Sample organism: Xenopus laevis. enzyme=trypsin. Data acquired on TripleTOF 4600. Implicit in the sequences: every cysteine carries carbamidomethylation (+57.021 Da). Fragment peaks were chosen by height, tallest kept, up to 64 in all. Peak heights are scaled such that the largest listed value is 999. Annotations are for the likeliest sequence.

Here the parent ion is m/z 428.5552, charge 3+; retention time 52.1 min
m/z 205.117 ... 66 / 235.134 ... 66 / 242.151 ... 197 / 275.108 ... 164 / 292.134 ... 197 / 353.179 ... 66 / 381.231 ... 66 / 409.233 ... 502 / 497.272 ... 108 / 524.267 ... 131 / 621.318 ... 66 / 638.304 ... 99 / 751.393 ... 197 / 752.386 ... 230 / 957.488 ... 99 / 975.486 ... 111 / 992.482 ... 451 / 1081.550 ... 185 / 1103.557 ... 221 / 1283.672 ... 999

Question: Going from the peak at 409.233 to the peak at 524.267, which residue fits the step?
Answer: Observed difference: 115.034. Matching residue: aspartate (D). Residue mass: 115.027.

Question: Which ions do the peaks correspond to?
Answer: 205.117 = y3++ | 242.151 = internal QL | 275.108 = b2-NH3+ | 292.134 = b2+ | 409.233 = y3+ | 524.267 = y4+ | 638.304 = y5+ | 751.393 = y6+ | 975.486 = y8-NH3+ | 1103.557 = y9-NH3+

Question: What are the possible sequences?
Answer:
  YQLQLNDPHR (0.99)

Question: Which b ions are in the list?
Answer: b2.

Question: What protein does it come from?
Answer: NADH dehydrogenase [ubiquinone] 1 beta subcomplex subunit 4 (ndufb4.S, A0A8J1MBX7), residues 46 to 55; it is shared, with other genes numbering 3.

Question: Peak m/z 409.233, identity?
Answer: m/z: 409.233 | Ion: y3+ | Description: the last 3 residues (PHR), charge 1+

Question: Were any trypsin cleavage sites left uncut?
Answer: No.